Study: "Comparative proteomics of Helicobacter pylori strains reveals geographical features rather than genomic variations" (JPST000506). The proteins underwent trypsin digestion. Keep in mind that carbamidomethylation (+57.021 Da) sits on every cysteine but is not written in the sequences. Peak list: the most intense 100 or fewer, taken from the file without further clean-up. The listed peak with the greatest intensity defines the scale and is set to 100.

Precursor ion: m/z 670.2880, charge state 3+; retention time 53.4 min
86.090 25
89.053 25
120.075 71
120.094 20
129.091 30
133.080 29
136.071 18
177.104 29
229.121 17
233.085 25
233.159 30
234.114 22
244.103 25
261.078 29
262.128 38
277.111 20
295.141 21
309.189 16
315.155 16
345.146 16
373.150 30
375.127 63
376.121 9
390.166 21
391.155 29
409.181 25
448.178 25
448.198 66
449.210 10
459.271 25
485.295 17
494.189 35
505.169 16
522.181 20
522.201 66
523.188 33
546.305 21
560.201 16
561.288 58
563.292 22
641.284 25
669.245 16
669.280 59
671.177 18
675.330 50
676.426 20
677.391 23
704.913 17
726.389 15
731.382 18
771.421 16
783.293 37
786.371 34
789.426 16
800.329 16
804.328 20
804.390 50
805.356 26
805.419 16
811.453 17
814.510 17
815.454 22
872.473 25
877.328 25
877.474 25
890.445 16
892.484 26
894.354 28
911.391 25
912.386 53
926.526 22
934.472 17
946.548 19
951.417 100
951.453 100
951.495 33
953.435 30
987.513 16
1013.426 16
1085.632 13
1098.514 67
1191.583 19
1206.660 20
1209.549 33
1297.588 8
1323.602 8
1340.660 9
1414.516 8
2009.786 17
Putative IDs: {"MENFFNQFFENIGEDK": "90%"}
Formula: C91H125N21O29S
Theoretical neutral mass: 2007.8673 Da
Precursor error: -12.5 ppm
Explained intensity: 24%
Bond coverage: 7 of 15
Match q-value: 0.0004
Species: Helicobacter pylori
Peak labels: 375.13 b3, 448.20 y4, 505.17 b4-NH3, 522.20 b4, 561.29 y5, 675.33 y6, 786.37 y7-H2O, 894.35 b7-NH3, 951.45 y8, 1098.51 y9, 1209.55 y10-NH3, 1323.60 y11-NH3